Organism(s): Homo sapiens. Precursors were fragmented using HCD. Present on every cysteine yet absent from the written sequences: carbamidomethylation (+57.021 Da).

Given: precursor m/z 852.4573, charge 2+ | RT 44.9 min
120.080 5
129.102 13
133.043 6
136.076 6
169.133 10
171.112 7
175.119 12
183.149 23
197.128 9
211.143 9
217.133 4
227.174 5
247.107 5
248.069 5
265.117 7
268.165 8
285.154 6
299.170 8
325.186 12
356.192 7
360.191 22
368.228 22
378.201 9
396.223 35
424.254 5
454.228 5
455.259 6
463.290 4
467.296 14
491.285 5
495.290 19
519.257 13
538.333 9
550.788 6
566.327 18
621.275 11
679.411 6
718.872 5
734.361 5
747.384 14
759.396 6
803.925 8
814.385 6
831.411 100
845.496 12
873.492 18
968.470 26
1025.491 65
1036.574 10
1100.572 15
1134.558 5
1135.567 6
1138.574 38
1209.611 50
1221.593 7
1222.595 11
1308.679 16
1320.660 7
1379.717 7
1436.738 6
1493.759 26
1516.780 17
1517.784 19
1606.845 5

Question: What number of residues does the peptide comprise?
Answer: 18 amino acid residues.

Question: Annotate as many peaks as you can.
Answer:
- y1 +R, 175.12
- y6, 621.28
- y7 +L, 734.36
- y8 +P, 831.41
- y9 +H, 968.47
- y10 +G, 1025.49
- y11 +L, 1138.57
- y12 +A, 1209.61
- y13 +V, 1308.68
- y14 +A, 1379.72
- y15 +G, 1436.74
- y15++, 718.87
- y16 +G, 1493.76
- y16++, 747.38
- y17 +L, 1606.85
- y17++, 803.93
- b2 +PL, 211.14
- b3 +G, 268.17
- b4 +G, 325.19
- b5 +A, 396.22
- b6 +V, 495.29
- b7 +A, 566.33
- b8 +L, 679.41
- b10 +GH, 873.49
- y8-NH3, 814.39
- a2, 183.15
- a5, 368.23
- a6, 467.30
- a7, 538.33
- a10, 845.50
- int. LG, 171.11
- int. GGAV, 285.15
- int. LGGA, 299.17
- imm(C(cam)), 133.04

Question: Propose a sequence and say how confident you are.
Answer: PLGGAVALGHPLGCTGAR
Match confidence: 0.99
Other contenders: none close